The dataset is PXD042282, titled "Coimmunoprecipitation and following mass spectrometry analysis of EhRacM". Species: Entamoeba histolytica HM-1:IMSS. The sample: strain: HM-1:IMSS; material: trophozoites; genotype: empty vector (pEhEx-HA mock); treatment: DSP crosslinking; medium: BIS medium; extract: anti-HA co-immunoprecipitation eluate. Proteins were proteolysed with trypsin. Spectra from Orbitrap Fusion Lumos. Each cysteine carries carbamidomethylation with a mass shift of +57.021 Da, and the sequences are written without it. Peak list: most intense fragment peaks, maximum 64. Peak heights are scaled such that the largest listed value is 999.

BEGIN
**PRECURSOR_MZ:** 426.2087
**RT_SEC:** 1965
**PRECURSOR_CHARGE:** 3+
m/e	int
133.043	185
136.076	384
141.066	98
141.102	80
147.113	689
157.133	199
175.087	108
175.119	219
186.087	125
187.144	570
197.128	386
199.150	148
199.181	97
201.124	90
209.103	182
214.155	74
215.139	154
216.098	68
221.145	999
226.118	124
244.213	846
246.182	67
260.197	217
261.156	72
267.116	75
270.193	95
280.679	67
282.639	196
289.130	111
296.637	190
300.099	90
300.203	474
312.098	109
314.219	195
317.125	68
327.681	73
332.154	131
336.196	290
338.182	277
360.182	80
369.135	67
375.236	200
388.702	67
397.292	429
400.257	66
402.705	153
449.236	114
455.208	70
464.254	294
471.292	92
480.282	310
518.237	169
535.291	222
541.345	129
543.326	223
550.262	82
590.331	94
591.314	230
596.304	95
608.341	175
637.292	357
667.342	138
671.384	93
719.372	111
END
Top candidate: QLCAHAFSTNK
Posterior probability: 90%
Other possibilities: -
PTMs: only the fixed ones; Elemental formula: C54H85N17O17S; Calculated monoisotopic mass: 1275.6030 Da; Mass error: +1.0 ppm; Share of listed intensity explained: 16%; Neutral mass: 1275.604 Da
Labelled peaks: 147.113 is y1 | 296.637 is b5-H2O 2+ | 133.043 is immonium C(cam) | 518.237 is y9 2+ | 402.705 is y7 2+ | 667.342 is y6 | 332.154 is b6-H2O 2+ | 449.236 is y4 | 596.304 is y5 | 214.155 is a2 | 261.156 is y2 | 455.208 is b4-H2O